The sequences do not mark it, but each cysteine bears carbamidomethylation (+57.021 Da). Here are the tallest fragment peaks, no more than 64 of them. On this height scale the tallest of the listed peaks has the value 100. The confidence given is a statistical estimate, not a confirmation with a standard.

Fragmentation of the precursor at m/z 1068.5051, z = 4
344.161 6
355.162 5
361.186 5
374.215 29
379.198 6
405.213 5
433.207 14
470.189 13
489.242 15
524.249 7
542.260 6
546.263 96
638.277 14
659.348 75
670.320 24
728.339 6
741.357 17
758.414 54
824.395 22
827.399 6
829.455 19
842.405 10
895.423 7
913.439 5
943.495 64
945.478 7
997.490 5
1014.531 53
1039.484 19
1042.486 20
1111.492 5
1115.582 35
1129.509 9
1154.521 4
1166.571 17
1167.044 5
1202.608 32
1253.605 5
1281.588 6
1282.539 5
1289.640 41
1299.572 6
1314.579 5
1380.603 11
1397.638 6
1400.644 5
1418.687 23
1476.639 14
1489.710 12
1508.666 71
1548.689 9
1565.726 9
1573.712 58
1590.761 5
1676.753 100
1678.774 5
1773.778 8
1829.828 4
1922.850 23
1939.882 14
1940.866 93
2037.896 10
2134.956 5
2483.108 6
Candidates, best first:
1) YTPAPQEDPDVHLDYAQPPPSYQATAESSTANAVLGDQAR (0.90)
PTMs: none; Calculated mass: 4269.9727 Da; Share of listed intensity explained: 60%; Taxon: Sordaria macrospora; Neutral mass: 4269.991 Da
Interpreted peaks:
344.161: b3-H2O
355.162: internal PQE
374.215: y3
379.198: internal PPPS
405.213: a4
433.207: b4
470.189: internal PQED
489.242: y4
542.260: internal PPPSY
546.263: y5
638.277: internal PAPQED
659.348: y6
670.320: internal PPPSYQ
758.414: y7
829.455: y8
895.423: y18 2+
943.495: y9
1014.531: y10
1115.582: y11
1202.608: y12
1289.640: y13
1418.687: y14
1489.710: y15
1590.761: y16
1922.850: b17-H2O
1940.866: b17
2037.896: b18
2134.956: b19

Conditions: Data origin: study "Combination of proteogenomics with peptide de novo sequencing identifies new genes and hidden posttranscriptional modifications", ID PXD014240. Species: Sordaria macrospora. The sample: strain: R19027 (wild type); genotype: wild type; genome: PRJNA391581; material: mycelium; time: 7 days; medium: BMM liquid medium; method: trypsin digestion, pH 8. The digesting enzyme was trypsin.